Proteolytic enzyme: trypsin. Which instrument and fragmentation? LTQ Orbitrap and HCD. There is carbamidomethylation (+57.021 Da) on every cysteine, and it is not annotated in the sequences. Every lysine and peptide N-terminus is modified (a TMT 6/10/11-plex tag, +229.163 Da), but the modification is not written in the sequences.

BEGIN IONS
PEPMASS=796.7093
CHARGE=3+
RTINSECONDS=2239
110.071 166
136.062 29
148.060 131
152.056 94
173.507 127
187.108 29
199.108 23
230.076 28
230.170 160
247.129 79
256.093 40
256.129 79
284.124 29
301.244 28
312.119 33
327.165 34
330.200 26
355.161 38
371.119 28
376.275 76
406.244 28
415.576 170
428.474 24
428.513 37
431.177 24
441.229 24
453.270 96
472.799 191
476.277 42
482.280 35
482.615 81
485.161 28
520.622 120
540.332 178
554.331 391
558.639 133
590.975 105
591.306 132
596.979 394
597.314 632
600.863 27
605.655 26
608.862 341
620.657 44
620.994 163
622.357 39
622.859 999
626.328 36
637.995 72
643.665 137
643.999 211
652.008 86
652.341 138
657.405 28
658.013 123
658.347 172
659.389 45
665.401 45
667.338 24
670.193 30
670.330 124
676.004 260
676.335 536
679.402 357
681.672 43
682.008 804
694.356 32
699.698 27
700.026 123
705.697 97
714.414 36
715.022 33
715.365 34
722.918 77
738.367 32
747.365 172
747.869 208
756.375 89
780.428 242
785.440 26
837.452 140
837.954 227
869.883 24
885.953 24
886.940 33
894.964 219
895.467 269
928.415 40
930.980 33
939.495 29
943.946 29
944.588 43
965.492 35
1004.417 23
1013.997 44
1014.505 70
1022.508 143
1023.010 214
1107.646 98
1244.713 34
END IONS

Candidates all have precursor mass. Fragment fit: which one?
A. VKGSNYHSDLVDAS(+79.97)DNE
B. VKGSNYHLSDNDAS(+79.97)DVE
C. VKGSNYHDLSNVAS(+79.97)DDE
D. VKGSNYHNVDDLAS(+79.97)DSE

Option B, VKGSNYHLSDNDAS(+79.97)DVE.

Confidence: very high, 99%
Labelled peaks: b7++ (622.859), b6++ (554.331), b8++ (679.402), b12++ isotope (895.467), b10++ (780.428), b11++ isotope (837.954), b12++ (894.964), b15-H3PO4++ isotope (1023.010), b5++ (472.799), Imm-H (110.071), tag ion (230.170), b15-H3PO4++ (1022.508), b11++ (837.452), y1 (148.060), b6 (1107.646), y2 (247.129), b9++ (722.918), b5 (944.588), b7 (1244.713), a1 (301.244), y4-H3PO4 (431.177), b12-H2O++ (885.953)